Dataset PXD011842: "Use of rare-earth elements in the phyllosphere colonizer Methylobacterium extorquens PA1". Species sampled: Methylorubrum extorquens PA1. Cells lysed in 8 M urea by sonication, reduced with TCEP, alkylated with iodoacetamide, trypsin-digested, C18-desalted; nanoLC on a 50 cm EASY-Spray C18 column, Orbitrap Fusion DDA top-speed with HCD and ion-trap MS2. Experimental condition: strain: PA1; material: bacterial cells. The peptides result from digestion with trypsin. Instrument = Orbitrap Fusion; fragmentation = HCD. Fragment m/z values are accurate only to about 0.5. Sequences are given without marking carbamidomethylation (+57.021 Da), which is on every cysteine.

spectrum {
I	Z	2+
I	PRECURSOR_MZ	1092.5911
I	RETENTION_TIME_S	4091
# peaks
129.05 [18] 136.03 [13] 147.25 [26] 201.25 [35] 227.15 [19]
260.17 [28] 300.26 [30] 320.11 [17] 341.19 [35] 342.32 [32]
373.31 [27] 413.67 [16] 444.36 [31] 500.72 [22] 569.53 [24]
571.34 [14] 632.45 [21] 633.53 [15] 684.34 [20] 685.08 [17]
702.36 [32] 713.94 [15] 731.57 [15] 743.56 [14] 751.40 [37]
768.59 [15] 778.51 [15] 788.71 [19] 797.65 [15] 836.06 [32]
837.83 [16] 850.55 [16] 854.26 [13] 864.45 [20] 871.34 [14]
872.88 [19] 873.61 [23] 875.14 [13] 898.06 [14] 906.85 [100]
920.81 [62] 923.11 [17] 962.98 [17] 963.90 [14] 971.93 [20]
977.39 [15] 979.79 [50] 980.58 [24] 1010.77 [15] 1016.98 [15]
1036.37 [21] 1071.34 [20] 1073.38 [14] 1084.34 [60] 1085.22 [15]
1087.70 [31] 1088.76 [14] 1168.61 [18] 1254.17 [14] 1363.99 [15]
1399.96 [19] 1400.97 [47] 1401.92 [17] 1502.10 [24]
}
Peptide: ILNVEDTPSKAEVSGAEALLK
Certainty: 99%
PTMs: none; Formula: C95H162N24O34; Calculated monoisotopic mass: 2183.1685 Da; Precursor error: -0.4 ppm; Matched intensity: 38%; Bonds covered: 13 of 20; Protein: Glutathione-dependent peroxiredoxin (BK022_06825, A0A1S1P7G3); Position in protein: 138-158; Precursor neutral mass: 2183.168 Da; Order taken from the database: V4-E5, P8-K10, E12-V13, S14-E17
Peak assignments: b(18)(2+) (906.85), y(19)(2+) (979.79), y(15)(2+) (751.40), b(3) (341.19), y(11) (1087.70), y(4) (444.36), y(2) (260.17), y(3) (373.31), y(1) (147.25), b(5) (569.53), y(20)(2+) (1036.37), b(6) (684.34), b(8)-18 (864.45), y(8) (788.71), b(2) (227.15), y(14) (1399.96), b(11) (1168.61), y(1)-18 (129.05), b(7)-17 (768.59), y(11) isotope (1088.76)